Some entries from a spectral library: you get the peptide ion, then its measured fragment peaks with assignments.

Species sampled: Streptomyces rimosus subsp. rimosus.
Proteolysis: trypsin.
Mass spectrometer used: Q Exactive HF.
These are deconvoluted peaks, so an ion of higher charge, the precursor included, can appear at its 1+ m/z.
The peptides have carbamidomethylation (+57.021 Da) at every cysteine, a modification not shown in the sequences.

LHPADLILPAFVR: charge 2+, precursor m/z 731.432
101.07 <81>
102.06 <46>
110.07 <281> imm. H
120.08 <217> imm. F
129.10 <80>
136.08 <95>
141.10 <44> internal PA-CO
143.12 <39>
147.11 <47>
157.10 <42>
159.09 <64>
166.06 <220>
169.10 <57> internal PA
169.13 <44>
173.13 <48>
175.12 <144> y1
178.13 <40>
183.11 <58>
183.15 <59>
187.11 <60>
201.12 <63>
212.10 <42>
215.10 <51>
215.14 <59>
216.10 <44>
221.13 <69>
223.16 <167> a2
230.11 <48>
234.12 <207>
243.14 <48>
244.17 <46>
251.15 <552> b2
284.12 <91> internal PAD
316.15 <63>
326.17 <52>
385.21 <40>
397.21 <79> internal PADL
454.25 <66>
510.30 <50> internal PADLI
553.33 <48>
587.32 <77>
589.35 <122> y5
603.29 <38>
624.36 <68>
700.40 <43>
702.43 <109> y6
709.41 <38>
750.35 <110>
753.40 <61>
815.52 <75> y7
854.45 <92>
919.45 <123>
928.60 <127> y8
963.47 <88>
1001.52 <48>
1016.55 <106>
1032.55 <41>
1043.63 <91> y9
1114.67 <44> y10
1129.58 <115>
1134.57 <39>
1211.72 <1000> y11
1330.77 <75> y12-H2O
1461.79 <112>
Probability: 99%

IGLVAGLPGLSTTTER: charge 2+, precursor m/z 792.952
110.07 <33>
120.08 <81>
136.08 <41>
171.11 <56> b2
175.12 <57> y1
185.13 <25>
197.13 <22>
199.18 <23>
201.09 <50>
201.12 <26> internal LS
205.08 <27>
214.15 <36>
228.13 <62> internal VAG
231.11 <22>
235.14 <35>
239.18 <49>
242.15 <42> internal AGL
263.10 <34>
263.14 <108>
270.18 <53> internal GLV
272.12 <25>
284.20 <156> b3
313.22 <33>
327.24 <23>
330.18 <60>
341.22 <89> internal GLVA
342.18 <22>
346.18 <28>
352.26 <34>
355.23 <22>
355.27 <28>
384.26 <27>
398.24 <49>
409.28 <44>
412.26 <67>
451.33 <28>
466.30 <40>
481.25 <41> y9²⁺
481.76 <81>
483.33 <63> a6
493.25 <23>
494.25 <54>
511.32 <81> b6
512.26 <25>
522.37 <22>
525.34 <42>
626.33 <32>
694.34 <38> y6
736.34 <135>
849.42 <261>
864.44 <36> y8
903.46 <34>
917.47 <25>
944.47 <37> y9-NH3
961.50 <1000> y9
1033.54 <74>
1074.58 <44> y10
1075.53 <37>
1131.60 <283> y11
1171.59 <32>
1188.60 <23>
1202.64 <299> y12
1301.71 <55> y13
1583.79 <42>
Probability: 99%

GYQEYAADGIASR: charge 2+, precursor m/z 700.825
101.07 <566> imm. Q
102.06 <43> imm. E
110.07 <171>
129.10 <114>
130.09 <52>
136.08 <468> imm. Y
147.11 <82>
157.10 <39>
158.09 <37> y1-NH3
159.09 <87>
173.13 <63>
175.12 <351> y1
178.05 <64>
185.09 <38>
187.07 <39> internal AD
193.10 <587> a2
197.13 <36>
201.12 <47>
212.10 <35>
213.09 <53>
214.05 <40>
221.09 <270> b2
230.11 <99> internal QE-CO
238.12 <68>
240.10 <88> internal QE-H2O
241.08 <78>
242.15 <54> internal GIA
244.17 <111>
258.11 <317> internal QE
260.04 <118>
262.15 <72> y2
267.11 <55>
272.17 <87>
292.13 <68> internal YQ
311.14 <36>
316.16 <40> y3-NH3
333.19 <178> y3
349.15 <233> b3
400.23 <57>
404.15 <179>
421.17 <102> internal YQE
428.23 <57>
443.24 <64>
461.17 <37> b4-NH3
475.18 <87>
478.19 <128> b4
503.30 <778> y5
618.32 <366> y6
647.31 <60>
684.39 <79>
689.36 <683> y7
760.40 <981> y8
859.46 <56>
923.46 <1000> y9
958.53 <60>
1034.49 <94> y10-H2O
1052.50 <660> y10
1144.54 <46>
1162.55 <295> y11-H2O
1163.54 <125> y11-NH3
1180.56 <108> y11
1382.65 <37>
1602.73 <62>
1714.81 <50>
Probability: 99%

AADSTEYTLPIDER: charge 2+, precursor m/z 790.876
110.07 <96>
115.09 <103> a2
120.08 <42>
136.08 <323> imm. Y
143.08 <201> b2
155.08 <43>
171.08 <61> internal ST-H2O
175.12 <271> y1
187.07 <46> internal AD
189.09 <43> internal ST
191.09 <42>
199.18 <151>
202.08 <52>
203.07 <74> internal DS
223.11 <58>
227.18 <83>
231.10 <45> internal TE
232.14 <93>
251.10 <50>
258.11 <233> b3
268.09 <75>
274.10 <52> internal ADS
286.10 <76>
293.11 <84> internal EY
300.12 <86>
304.16 <628> y2
313.12 <51>
319.14 <81>
337.15 <72>
345.14 <76> b4
357.14 <62>
410.17 <52>
419.19 <84> y3
428.18 <73> b5-H2O
448.18 <45>
466.20 <53>
470.24 <60>
539.21 <68>
557.22 <50> b6-H2O
575.23 <44> b6
612.30 <73> y5-NH3
626.33 <56>
629.33 <1000> y5
742.41 <358> y6
755.33 <122>
773.42 <46>
795.37 <46>
802.39 <45>
843.46 <642> y7
868.42 <128>
882.40 <171>
955.45 <45>
990.46 <45>
1006.52 <837> y8
1038.49 <148>
1070.48 <102>
1087.50 <370>
1117.56 <66> y9-H2O
1135.57 <420> y9
1236.62 <236> y10
1254.56 <74>
1323.64 <84> y11
1355.61 <130>
1438.67 <41> y12
Probability: 99%